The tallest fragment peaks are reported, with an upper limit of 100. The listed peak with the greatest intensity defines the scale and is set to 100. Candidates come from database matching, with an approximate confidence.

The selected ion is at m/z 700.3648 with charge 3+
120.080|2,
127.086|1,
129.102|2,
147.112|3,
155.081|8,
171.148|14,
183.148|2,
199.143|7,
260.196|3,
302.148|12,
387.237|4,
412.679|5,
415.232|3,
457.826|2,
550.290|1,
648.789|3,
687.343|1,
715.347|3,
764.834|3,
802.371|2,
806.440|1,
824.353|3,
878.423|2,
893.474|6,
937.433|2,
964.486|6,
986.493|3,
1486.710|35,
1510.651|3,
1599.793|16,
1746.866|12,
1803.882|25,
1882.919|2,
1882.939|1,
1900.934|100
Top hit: no reliable match

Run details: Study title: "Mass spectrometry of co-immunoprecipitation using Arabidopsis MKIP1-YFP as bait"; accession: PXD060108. The sample was obtained from Arabidopsis thaliana. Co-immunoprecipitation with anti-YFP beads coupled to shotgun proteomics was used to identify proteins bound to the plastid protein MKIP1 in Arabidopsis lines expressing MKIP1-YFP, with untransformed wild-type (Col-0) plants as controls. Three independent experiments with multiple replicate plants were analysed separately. Conditions of this sample: strain: Col-0; extract: anti-YFP co-immunoprecipitate. The proteins had been digested by trypsin. MS instrument: Q Exactive. Charge deconvolution was applied to those fragments whose charge was readable.